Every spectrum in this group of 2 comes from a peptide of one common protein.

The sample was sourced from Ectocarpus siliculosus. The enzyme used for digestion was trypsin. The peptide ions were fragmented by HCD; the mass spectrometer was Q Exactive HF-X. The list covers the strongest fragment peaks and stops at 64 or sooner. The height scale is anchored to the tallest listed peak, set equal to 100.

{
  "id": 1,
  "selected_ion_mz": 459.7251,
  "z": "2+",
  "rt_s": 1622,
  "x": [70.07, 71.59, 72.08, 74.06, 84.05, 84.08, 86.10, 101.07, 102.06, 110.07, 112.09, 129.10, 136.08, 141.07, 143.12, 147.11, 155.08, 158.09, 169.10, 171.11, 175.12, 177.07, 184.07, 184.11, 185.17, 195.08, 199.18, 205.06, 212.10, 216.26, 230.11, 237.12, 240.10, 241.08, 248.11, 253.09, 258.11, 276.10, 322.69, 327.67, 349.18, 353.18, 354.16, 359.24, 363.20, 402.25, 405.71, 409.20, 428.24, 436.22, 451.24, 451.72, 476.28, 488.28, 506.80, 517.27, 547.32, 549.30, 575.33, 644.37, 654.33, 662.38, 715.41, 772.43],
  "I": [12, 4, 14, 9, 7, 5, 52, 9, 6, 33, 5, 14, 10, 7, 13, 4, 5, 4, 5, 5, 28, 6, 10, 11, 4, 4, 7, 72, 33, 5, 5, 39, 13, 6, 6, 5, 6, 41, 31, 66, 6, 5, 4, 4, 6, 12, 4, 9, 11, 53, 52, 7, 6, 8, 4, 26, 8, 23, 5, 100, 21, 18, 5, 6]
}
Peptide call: TYHDINR
How sure: confident
Annotated peaks: a1 74.06, imm. L/I 86.10, imm. H 110.07, imm. R-NH3 112.09, imm. Y 136.08, y1-NH3 158.09, y1 175.12, a2 237.12, y5 2+ 327.67, y3 402.25, y6 2+ 409.20, y4 517.27, y5 654.33

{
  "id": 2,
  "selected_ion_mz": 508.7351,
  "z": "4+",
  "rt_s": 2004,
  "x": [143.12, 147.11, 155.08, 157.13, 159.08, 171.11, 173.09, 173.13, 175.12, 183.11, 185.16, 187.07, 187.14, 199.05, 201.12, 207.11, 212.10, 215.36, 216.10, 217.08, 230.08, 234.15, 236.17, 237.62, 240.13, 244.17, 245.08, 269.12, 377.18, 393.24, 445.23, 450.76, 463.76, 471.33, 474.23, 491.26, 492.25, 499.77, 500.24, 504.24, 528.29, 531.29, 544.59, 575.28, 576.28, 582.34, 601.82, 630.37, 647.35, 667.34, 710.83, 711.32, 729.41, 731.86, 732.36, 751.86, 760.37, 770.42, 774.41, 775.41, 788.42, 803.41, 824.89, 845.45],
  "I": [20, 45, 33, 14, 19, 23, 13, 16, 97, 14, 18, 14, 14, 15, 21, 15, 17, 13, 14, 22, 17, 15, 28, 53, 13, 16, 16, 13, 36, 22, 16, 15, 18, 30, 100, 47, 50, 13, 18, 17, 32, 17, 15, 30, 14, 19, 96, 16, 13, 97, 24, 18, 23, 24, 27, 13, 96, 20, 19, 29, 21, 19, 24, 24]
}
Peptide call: GPNDEGEMFERPAKPSDR
How sure: confident
Annotated peaks: b2 155.08, int(EG-CO) 159.08, y1 175.12, int(EG) 187.07, int(PN) 212.10, int(DE-CO) 217.08, int(ND) 230.08, y4 2+ 237.62, int(DE) 245.08, b3 269.12, y3 377.18, y11 3+ 445.23, y8 2+ 463.76, y4 474.23, y9 2+ 528.29, y10 2+ 601.82, y11 2+ 667.34, y12 2+ 731.86, y12 2+ 13C 732.36, y13-NH3 2+ 751.86, y13 2+ 760.37, y7 770.42, y14 2+ 824.89

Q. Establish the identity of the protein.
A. Ubiquinol cytochrome c reductase cytochrome c1 prec (ISS) (QCR, D7FVX8).

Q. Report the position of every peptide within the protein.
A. GPNDEGEMFERPAKPSDR (114-131), TYHDINR (277-283).

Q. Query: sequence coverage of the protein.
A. 25 of 283 residues, which is 9%.